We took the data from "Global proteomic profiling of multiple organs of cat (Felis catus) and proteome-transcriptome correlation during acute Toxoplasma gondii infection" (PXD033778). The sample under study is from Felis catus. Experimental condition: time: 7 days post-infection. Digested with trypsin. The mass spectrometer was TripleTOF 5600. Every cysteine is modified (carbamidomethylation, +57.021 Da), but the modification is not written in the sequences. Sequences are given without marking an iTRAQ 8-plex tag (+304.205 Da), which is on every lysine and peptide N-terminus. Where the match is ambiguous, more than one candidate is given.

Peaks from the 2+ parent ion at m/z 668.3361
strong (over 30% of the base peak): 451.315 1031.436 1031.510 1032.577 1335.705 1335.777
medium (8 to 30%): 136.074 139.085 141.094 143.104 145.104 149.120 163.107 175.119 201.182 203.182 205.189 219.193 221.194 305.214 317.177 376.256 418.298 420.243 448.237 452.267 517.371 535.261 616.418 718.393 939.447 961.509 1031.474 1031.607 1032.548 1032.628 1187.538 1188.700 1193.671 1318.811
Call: FFSSDICR
Match confidence: probable, 90%
Modified residues: only the fixed ones
Monoisotopic mass: 1334.6596 Da
Precursor error: -1.4 ppm
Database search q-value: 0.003
Precursor neutral mass: 1334.658 Da
Residues the ladder does not order: F1-D5, I6-C7
Peak assignments: y1 at 175.119 | y3 at 448.237 | cleaved tag at 305.214